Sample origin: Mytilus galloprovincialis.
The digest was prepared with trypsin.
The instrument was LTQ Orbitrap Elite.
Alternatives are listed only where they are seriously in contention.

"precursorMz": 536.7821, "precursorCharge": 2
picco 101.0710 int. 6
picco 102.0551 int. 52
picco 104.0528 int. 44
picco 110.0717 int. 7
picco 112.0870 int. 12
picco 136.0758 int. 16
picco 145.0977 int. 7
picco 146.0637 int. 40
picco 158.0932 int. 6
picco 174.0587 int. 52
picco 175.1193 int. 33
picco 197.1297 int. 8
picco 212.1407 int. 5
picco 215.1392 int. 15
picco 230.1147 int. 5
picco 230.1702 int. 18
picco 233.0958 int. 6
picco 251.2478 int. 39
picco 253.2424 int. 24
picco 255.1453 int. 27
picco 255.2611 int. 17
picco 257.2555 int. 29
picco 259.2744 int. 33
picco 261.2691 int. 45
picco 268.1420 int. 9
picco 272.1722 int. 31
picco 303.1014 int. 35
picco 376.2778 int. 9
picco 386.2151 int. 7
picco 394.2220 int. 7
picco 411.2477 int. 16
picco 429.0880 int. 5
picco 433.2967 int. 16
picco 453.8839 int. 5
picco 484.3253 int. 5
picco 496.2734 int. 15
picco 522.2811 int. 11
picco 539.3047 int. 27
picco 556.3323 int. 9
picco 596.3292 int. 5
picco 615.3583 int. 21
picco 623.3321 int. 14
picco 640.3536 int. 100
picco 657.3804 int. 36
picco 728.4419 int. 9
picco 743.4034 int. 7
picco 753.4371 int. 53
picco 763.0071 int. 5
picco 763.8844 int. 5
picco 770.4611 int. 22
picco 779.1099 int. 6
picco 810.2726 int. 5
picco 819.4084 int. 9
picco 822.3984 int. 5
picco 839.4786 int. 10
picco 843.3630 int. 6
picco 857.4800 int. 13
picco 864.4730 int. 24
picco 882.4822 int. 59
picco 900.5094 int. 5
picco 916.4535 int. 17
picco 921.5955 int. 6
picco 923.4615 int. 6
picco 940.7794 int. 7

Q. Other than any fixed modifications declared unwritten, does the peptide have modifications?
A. Yes, record acetylation on the N-terminus.

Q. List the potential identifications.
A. [+42.0106]-MELTQRPR
Conf.: 0.99
Lower-ranked matches: n/a

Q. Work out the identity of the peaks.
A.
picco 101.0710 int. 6 Imm-Q
picco 102.0551 int. 52 Imm-E
picco 104.0528 int. 44 Imm-M
picco 110.0717 int. 7 ?
picco 112.0870 int. 12 Imm-R-NH3
picco 136.0758 int. 16 ?
picco 145.0977 int. 7 ?
picco 146.0637 int. 40 a1
picco 158.0932 int. 6 y1-NH3
picco 174.0587 int. 52 b1
picco 175.1193 int. 33 y1
picco 197.1297 int. 8 int LT-H2O
picco 212.1407 int. 5 ?
picco 215.1392 int. 15 int LT
picco 230.1147 int. 5 int TQ
picco 230.1702 int. 18 ?
picco 233.0958 int. 6 ?
picco 251.2478 int. 39 ?
picco 253.2424 int. 24 ?
picco 255.1453 int. 27 y2-NH3
picco 255.2611 int. 17 ?
picco 257.2555 int. 29 ?
picco 259.2744 int. 33 ?
picco 261.2691 int. 45 ?
picco 268.1420 int. 9 ?
picco 272.1722 int. 31 y2
picco 303.1014 int. 35 b2
picco 376.2778 int. 9 ?
picco 386.2151 int. 7 int TQR
picco 394.2220 int. 7 ?
picco 411.2477 int. 16 y3-NH3
picco 429.0880 int. 5 ?
picco 433.2967 int. 16 ?
picco 453.8839 int. 5 ?
picco 484.3253 int. 5 ?
picco 496.2734 int. 15 ?
picco 522.2811 int. 11 ?
picco 539.3047 int. 27 y4-NH3
picco 556.3323 int. 9 y4
picco 596.3292 int. 5 ?
picco 615.3583 int. 21 ?
picco 623.3321 int. 14 ?
picco 640.3536 int. 100 y5-NH3
picco 657.3804 int. 36 y5
picco 728.4419 int. 9 ?
picco 743.4034 int. 7 ?
picco 753.4371 int. 53 y6-NH3
picco 763.0071 int. 5 ?
picco 763.8844 int. 5 ?
picco 770.4611 int. 22 y6
picco 779.1099 int. 6 ?
picco 810.2726 int. 5 ?
picco 819.4084 int. 9 ?
picco 822.3984 int. 5 ?
picco 839.4786 int. 10 ?
picco 843.3630 int. 6 ?
picco 857.4800 int. 13 ?
picco 864.4730 int. 24 ?
picco 882.4822 int. 59 y7-NH3
picco 900.5094 int. 5 ?
picco 916.4535 int. 17 ?
picco 921.5955 int. 6 ?
picco 923.4615 int. 6 ?
picco 940.7794 int. 7 ?

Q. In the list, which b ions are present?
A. b1 and b2.